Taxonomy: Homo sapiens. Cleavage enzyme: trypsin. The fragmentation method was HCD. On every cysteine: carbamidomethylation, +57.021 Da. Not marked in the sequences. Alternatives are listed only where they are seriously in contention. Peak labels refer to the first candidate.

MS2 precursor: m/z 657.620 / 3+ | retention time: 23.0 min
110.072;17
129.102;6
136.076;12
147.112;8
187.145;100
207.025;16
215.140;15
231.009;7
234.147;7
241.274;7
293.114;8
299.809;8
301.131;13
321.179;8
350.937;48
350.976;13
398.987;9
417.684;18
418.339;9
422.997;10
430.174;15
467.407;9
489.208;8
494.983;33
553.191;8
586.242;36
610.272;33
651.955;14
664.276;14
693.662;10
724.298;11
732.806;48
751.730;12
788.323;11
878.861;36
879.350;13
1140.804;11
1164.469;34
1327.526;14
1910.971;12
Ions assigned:
| m/z | ion |
|---|---|
| 147.11 | y1 |
| 234.15 | y2 |
| 321.18 | y3 |
| 610.27 | y6 |
| 417.68 | y8²⁺ |
| 1164.47 | y12 |
| 1327.53 | y13 |
| 664.28 | y13²⁺ |
| 732.81 | y14²⁺ |
| 878.86 | y16²⁺ |
| 586.24 | y16³⁺ |
| 215.14 | b2 |
| 129.10 | y1-H2O |
| 724.30 | y14-NH3²⁺ |
| 788.32 | y15-H2O²⁺ |
| 187.15 | a2 |
| 293.11 | int(YE) |
| 301.13 | int(HY) |
| 430.17 | int(YEH) |
| 110.07 | immonium H |
| 136.08 | immonium Y |
Peptide call: TLYEHYSGGESHN[+0.9840]SSSSK
Probability: 99%
Mods: deamidation on N13; From protein: Dual specificity protein kinase TTK (TTK, P33981); Protein positions: 831-848; Taxon: Homo sapiens; Precursor neutral mass: 1969.838 Da; Stretches of unproven order: T1-L2, Y3-E4, S7-E10, S11-H12, N13-S15